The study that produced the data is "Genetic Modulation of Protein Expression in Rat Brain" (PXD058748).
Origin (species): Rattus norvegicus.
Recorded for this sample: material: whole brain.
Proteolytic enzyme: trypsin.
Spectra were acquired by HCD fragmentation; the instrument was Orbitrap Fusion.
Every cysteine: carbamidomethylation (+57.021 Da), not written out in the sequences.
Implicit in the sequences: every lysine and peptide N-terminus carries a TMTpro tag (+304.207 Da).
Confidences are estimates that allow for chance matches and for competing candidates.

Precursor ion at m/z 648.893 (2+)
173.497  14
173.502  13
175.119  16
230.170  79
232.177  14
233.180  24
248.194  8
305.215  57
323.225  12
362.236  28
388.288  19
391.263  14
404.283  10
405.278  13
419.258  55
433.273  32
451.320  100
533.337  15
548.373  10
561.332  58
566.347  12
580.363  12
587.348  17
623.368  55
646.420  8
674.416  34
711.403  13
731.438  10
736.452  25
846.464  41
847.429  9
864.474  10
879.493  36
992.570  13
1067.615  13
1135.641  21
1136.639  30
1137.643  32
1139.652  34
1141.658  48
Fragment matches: 305.22 = whole tag, 362.24 = b1, 405.28 = a2, 433.27 = b2, 451.32 = y1, 533.34 = a3, 561.33 = b3, 566.35 = y2, 623.37 = y3, 646.42 = a4, 674.42 = b4, 731.44 = b5, 736.45 = y4, 846.46 = b6
Sequence: GAQLGDK
Estimated confidence: very strong
Modifications: only the fixed ones | Share of listed intensity explained: 46% | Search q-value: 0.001 | Precursor neutral mass: 1295.771 Da | Order taken from the database: none